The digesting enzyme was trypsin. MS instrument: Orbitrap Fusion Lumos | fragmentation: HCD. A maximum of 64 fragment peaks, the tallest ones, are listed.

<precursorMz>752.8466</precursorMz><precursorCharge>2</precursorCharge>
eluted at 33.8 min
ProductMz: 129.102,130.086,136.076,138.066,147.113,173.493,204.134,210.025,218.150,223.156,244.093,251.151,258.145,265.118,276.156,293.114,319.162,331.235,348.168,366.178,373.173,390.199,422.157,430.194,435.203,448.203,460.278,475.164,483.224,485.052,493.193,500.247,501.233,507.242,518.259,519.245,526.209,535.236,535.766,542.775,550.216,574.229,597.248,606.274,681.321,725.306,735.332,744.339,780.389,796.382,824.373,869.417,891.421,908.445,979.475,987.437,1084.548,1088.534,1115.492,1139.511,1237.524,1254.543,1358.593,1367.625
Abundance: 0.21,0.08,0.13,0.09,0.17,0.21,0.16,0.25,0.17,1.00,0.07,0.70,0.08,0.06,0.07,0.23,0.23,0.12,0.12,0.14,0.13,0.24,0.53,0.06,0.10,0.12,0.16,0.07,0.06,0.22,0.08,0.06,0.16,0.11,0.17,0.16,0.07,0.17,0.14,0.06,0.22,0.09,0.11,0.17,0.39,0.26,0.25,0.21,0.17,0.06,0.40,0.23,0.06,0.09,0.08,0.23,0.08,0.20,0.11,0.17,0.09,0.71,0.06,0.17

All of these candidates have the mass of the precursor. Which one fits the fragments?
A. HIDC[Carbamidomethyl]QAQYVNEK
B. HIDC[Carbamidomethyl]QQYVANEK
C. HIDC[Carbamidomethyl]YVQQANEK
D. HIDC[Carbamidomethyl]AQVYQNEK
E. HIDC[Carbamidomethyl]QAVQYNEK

Answer: D
In terms of matched b and y ions, the counts are 14 for A, 12 for B, 12 for C, 19 for D and 16 for E.

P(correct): 99%
Assigned peaks:
129.102 → y1-H2O
130.086 → y1-NH3
136.076 → immonium Y
147.113 → y1
223.156 → a2
244.093 → internal NE
251.151 → b2
258.145 → y2-H2O
276.156 → y2
348.168 → b3-H2O
366.178 → b3
373.173 → y3-NH3
390.199 → y3
475.164 → internal DC[Carbamidomethyl]AQ
500.247 → y4-H2O
501.233 → y4-NH3
518.259 → y4
526.209 → b4
597.248 → b5
681.321 → y5
725.306 → b6
744.339 → precursor-NH3++
780.389 → y6
796.382 → a7
824.373 → b7
891.421 → y7-NH3
908.445 → y7
987.437 → b8
1115.492 → b9
1139.511 → y9
1237.524 → y10-NH3
1254.543 → y10
1358.593 → b11
1367.625 → y11